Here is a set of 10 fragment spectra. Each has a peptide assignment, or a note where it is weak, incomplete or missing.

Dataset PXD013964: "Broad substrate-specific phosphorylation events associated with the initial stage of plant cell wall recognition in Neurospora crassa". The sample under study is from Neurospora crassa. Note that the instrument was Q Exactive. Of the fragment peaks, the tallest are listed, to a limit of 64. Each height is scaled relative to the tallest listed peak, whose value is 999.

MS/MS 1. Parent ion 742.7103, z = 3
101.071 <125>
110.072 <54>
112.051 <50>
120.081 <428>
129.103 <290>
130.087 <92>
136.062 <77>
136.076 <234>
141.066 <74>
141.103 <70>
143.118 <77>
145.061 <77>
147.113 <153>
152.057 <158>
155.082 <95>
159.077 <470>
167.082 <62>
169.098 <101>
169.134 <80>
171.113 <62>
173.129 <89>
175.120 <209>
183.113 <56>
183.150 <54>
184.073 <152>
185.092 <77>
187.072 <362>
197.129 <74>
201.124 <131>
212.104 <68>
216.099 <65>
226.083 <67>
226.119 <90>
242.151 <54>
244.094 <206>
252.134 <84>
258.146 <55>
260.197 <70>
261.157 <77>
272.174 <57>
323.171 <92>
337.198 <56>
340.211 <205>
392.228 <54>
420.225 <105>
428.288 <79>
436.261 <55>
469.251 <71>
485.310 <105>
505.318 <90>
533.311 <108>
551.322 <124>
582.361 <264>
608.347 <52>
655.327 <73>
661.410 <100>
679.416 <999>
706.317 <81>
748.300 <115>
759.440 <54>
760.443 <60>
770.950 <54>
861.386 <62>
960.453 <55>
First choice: unknown

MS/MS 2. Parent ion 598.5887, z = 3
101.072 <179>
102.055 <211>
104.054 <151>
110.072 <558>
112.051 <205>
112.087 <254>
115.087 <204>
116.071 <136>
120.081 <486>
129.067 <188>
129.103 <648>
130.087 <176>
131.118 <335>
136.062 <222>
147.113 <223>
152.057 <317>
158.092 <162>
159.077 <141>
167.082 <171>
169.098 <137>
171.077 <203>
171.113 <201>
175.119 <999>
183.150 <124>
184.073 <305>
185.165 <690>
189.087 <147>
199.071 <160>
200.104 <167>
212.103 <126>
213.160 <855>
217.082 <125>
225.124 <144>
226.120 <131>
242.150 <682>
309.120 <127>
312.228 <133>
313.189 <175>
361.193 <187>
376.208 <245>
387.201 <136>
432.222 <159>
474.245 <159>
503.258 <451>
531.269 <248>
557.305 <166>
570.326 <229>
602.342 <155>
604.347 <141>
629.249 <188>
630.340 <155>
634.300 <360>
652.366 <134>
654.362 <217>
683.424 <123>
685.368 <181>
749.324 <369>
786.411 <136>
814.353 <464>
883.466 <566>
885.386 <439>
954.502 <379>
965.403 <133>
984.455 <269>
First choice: RTS[Phospho]FGVTSEDMAQER
Conf.: 65%
Competing matches: RT[Phospho]SFGVTSEDMAQER 35%
These differ only in where the modification sits.
Peak annotations for the first candidate: immonium Q at 101.072 | immonium E at 102.055 | immonium M at 104.054 | immonium R-NH3 at 112.087 | immonium F at 120.081 | y1-NH3 at 158.092 | y1 at 175.119 | y3 at 432.222 | b4-H3PO4 at 474.245 | y4 at 503.258 | b5-H3PO4 at 531.269 | b5 at 629.249 | b6-H3PO4 at 630.340 | y5 at 634.300 | y6 at 749.324 | y8 at 965.403

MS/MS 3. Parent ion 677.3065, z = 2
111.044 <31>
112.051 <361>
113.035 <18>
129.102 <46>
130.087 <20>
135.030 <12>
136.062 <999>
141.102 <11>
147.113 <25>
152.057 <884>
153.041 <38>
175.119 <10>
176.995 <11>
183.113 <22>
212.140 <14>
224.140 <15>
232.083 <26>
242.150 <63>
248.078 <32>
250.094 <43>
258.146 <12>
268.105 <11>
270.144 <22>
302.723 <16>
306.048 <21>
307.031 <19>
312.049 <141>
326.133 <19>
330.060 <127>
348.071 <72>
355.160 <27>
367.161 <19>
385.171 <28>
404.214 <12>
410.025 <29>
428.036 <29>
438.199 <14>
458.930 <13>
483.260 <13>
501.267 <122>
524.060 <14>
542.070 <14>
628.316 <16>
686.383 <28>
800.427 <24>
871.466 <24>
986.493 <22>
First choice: no reliable match

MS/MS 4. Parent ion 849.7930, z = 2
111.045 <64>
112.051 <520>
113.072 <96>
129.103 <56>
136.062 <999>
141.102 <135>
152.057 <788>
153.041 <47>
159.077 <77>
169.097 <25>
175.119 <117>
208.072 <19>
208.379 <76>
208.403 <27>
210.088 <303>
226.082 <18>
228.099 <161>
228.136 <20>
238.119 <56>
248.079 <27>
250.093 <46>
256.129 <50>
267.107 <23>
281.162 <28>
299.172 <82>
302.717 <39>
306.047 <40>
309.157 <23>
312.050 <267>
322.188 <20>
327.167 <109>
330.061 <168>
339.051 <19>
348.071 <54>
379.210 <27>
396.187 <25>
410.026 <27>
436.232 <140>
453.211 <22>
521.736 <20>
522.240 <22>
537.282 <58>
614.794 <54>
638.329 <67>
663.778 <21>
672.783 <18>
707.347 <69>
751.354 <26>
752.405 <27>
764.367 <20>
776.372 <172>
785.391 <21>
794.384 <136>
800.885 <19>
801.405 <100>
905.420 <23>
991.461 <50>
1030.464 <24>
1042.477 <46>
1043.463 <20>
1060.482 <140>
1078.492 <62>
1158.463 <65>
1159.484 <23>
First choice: ASS[Phospho]VS[Phospho]SQSS[Phospho]TTGGFR
Conf.: 40%
Competing matches: ASS[Phospho]VSS[Phospho]QSS[Phospho]TTGGFR 20%; ASSVS[Phospho]S[Phospho]QSS[Phospho]TTGGFR 20%; ASS[Phospho]VS[Phospho]SQS[Phospho]STTGGFR 10%
These differ only in where the modification sits.
Peak annotations for the first candidate: b2 at 159.077 | y1 at 175.119 | b3-H3PO4 at 228.099 | y2 at 322.188 | b4-H3PO4 at 327.167 | y3 at 379.210 | y4 at 436.232 | y5 at 537.282 | y6 at 638.329 | y7-H3PO4 at 707.347 | y8-H3PO4 at 794.384

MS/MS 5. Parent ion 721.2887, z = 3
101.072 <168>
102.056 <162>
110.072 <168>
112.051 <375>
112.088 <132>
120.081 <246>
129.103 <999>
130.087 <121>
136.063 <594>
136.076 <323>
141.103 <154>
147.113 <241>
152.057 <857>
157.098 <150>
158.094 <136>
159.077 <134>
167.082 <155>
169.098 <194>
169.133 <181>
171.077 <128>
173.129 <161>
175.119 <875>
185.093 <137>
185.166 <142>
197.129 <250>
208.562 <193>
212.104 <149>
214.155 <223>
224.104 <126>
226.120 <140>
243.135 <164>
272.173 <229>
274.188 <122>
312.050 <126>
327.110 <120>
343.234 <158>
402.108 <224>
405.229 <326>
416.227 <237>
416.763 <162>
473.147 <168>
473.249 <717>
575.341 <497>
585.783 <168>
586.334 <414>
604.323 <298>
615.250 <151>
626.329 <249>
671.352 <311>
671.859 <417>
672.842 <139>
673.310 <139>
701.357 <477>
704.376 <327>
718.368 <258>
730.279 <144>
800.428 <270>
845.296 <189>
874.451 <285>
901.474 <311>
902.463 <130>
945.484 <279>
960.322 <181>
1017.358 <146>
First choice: no confident match

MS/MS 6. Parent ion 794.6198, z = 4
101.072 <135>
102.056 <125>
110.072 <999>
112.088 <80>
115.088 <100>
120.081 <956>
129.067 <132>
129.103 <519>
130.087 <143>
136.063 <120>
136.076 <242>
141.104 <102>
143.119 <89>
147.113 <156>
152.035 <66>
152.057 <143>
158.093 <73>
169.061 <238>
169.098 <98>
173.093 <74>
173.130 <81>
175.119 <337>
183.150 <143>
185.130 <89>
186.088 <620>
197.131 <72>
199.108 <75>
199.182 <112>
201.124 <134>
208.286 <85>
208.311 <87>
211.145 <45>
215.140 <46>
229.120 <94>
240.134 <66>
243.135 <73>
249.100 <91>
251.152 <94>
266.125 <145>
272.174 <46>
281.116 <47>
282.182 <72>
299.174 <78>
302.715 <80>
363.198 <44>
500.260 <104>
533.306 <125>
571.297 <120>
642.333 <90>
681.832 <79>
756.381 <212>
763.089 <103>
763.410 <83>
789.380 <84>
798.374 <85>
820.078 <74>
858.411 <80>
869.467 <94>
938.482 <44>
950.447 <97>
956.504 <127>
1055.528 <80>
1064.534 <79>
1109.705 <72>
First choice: not identified

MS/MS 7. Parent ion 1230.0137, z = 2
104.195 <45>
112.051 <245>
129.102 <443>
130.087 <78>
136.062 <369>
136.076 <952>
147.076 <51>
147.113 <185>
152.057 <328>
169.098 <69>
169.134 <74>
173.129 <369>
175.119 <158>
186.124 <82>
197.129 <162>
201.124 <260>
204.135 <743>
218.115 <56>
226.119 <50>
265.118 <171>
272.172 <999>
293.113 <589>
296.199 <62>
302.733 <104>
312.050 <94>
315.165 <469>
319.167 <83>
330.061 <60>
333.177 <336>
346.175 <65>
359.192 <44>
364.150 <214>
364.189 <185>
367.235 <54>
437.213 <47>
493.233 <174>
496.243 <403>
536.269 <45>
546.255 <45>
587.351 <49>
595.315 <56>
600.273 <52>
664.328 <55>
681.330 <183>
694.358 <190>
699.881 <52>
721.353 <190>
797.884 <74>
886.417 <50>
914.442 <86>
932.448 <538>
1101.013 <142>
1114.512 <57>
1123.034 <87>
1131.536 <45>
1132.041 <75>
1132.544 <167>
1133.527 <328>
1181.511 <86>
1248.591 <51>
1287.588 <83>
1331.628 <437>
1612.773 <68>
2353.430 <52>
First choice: SLYEASPGGERTT[Phospho]PNGS[Phospho]VYEGK
Conf.: 95%
Elemental formula: C98H153N27O43P2
Theoretical neutral mass: 2458.0091 Da
Cleavages seen: 9 of 21
Order not shown by the fragments: S1-L2, A5-T12, T13-S17
Peak annotations: y1-H2O at 129.102 | y1-NH3 at 130.087 | immonium Y at 136.076 | y1 at 147.113 | a2 at 173.129 | y2-H2O at 186.124 | b2 at 201.124 | y2 at 204.135 | int YE-CO at 265.118 | int YE at 293.113 | y3-H2O at 315.165 | y3 at 333.177 | b3-H2O at 346.175 | int YEA at 364.150 | b3 at 364.189 | b4 at 493.233 | y4 at 496.243 | b5-H2O at 546.255 | y5 at 595.315 | y6-H3PO4 at 664.328 | y7-H3PO4 at 721.353 | y9-H3PO4 at 932.448 | b12 at 1248.591 | b13-H3PO4 at 1331.628

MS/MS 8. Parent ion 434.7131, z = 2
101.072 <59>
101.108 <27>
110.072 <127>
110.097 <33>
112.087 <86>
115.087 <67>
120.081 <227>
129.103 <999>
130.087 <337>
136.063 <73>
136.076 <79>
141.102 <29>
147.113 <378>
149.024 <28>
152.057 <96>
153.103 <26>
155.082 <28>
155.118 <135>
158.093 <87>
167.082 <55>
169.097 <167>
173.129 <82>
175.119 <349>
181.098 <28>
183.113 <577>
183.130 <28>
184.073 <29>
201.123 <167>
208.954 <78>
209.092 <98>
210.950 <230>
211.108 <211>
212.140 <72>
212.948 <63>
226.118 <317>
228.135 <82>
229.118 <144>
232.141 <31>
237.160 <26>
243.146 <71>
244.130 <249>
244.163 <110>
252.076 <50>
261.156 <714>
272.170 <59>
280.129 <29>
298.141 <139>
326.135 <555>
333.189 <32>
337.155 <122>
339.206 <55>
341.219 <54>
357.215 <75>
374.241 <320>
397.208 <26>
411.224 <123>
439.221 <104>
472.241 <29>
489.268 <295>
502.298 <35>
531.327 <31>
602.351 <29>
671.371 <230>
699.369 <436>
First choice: VS[Phospho]LDLNK
Conf.: 99%
Elemental formula: C34H62N9O15P
Theoretical neutral mass: 867.4103 Da
Cleavages seen: 5 of 6
Order not shown by the fragments: V1-S2
Peak annotations: immonium K at 101.108 | y1-H2O at 129.103 | y1-NH3 at 130.087 | y1 at 147.113 | b2-H3PO4 at 169.097 | y2-H2O at 243.146 | y2-NH3 at 244.130 | y2 at 261.156 | y3-NH3 at 357.215 | y3 at 374.241 | b4-H3PO4 at 397.208 | y4-NH3 at 472.241 | y4 at 489.268 | y5 at 602.351 | y6-H3PO4 at 671.371

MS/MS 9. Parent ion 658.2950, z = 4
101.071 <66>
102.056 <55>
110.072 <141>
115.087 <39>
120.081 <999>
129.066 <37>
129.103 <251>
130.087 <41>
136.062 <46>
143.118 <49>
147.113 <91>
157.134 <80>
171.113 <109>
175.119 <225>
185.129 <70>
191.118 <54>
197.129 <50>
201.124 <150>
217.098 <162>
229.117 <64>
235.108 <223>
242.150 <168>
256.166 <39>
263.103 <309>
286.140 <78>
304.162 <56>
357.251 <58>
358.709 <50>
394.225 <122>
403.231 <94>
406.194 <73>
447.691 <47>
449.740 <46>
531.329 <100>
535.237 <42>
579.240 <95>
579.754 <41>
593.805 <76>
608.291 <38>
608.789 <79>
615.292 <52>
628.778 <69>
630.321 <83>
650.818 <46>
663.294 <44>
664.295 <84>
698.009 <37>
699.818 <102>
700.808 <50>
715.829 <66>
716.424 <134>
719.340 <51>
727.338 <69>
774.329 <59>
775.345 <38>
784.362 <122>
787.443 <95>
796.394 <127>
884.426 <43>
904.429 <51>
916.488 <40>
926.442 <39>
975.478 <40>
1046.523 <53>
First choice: not identified

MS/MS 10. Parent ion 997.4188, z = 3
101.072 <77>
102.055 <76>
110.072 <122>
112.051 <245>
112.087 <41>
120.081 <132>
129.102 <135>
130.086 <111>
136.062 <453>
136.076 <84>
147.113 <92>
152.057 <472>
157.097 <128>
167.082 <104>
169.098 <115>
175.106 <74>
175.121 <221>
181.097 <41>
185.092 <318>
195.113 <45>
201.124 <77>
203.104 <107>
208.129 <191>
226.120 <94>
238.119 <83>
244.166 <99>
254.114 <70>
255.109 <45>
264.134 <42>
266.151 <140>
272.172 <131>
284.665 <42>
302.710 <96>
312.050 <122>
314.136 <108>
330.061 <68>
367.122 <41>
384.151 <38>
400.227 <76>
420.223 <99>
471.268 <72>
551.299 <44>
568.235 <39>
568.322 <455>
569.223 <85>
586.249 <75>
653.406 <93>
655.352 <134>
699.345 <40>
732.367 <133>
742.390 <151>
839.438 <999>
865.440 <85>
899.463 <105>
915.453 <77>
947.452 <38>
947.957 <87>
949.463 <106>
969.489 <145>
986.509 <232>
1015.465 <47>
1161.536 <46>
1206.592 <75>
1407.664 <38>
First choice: unidentified